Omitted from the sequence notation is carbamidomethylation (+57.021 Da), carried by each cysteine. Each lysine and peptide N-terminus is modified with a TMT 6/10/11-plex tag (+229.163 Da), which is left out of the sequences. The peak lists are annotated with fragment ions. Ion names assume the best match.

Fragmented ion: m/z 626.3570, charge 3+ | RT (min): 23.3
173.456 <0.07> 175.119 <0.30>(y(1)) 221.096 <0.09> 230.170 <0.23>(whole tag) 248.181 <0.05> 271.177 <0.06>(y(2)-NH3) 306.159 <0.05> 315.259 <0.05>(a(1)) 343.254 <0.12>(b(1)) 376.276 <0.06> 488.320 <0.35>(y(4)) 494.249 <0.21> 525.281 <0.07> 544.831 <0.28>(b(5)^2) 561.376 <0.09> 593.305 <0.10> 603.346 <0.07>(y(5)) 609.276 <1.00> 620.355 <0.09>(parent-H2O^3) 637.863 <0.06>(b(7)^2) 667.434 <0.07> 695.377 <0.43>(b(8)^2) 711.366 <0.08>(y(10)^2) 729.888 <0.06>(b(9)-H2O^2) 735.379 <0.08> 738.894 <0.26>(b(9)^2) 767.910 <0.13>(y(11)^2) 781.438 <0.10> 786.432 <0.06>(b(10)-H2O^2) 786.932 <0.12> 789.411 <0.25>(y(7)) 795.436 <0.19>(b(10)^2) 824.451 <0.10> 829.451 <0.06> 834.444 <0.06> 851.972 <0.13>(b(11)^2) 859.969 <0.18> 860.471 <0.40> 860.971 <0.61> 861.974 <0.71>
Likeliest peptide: LLCKDGEDSIIR, very high
Precursor error: -0.1 ppm; Intensity explained: 43%; Backbone bonds with an ion: 8 of 11; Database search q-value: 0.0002; From protein: Isoform 2 of Beta-defensin 119 (DEFB119, Q8N690-2); Location: 31-42; Measured neutral mass: 1876.049 Da

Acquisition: The sample analysed here came from Homo sapiens. Sample details: material: sperm from semen; clinical group: normal. The peptides come from proteins digested with trypsin. The instrument was Orbitrap Fusion, and the fragmentation method was HCD.